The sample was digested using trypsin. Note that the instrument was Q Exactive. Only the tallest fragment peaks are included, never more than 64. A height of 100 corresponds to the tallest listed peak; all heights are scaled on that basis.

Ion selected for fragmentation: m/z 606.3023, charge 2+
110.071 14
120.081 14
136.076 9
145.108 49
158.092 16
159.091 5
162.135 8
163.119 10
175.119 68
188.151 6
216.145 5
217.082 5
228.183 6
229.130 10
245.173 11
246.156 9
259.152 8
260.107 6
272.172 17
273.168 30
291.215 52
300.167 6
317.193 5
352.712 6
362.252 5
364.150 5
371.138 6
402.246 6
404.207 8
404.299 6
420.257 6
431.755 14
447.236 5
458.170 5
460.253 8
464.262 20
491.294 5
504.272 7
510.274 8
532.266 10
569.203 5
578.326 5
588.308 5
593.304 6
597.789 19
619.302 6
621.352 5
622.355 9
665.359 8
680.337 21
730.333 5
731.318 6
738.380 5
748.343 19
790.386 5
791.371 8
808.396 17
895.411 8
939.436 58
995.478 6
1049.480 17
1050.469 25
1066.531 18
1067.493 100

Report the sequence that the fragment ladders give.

Charge 2+ and m/z 606.3023 put the neutral mass of the precursor at 1210.590 Da.

From the C-terminus, the y series, with water plus one proton (19.018) as its origin:
y1 175.119: +156.101 = R
y2 246.156: +71.037 = A
y3 317.193: +71.037 = A
y4 464.262: +147.069 = F
y5 593.304: +129.042 = E
y6 680.337: +87.033 = S
y7 808.396: +128.059 = Q
y8 939.436: +131.040 = M
What remains between the final y ion and the whole peptide (MH+)? 272.16 = Q with the terminal +144.10

From a start of one proton (1.007), the b ions read from the N-terminal end:
b1 273.168: +272.161 = Q with the terminal +144.10
b2 404.207: +131.039 = M
b3 532.266: +128.059 = Q
b4 619.302: +87.036 = S
b5 748.343: +129.041 = E
b6 895.411: +147.068 = F
How far from the last b ion to MH+ minus water? 298.18 = a gap, left open

The match is the peptide (+144.10)-QMQSEFAAR. Its calculated mass is 1210.589 Da.

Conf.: very strong
Labelled peaks:
ion	m/z
y1	175.12
y2	246.16
y3	317.19
y4	464.26
y5	593.30
y6	680.34
y7	808.40
y8	939.44
b1	273.17
b2	404.21
b3	532.27
b4	619.30
b5	748.34
b6	895.41
y1-NH3	158.09
y2-NH3	229.13
y3-NH3	300.17
y4-NH3	447.24
y7-H2O	790.39
y7-NH3	791.37
b5-H2O	730.33
b5-NH3	731.32
a1	245.17
a3	504.27
precursor-NH3²⁺	597.79
internal-SE	217.08
internal-MQ	260.11
internal-SEF	364.15
F immonium	120.08
cleaved tag	145.11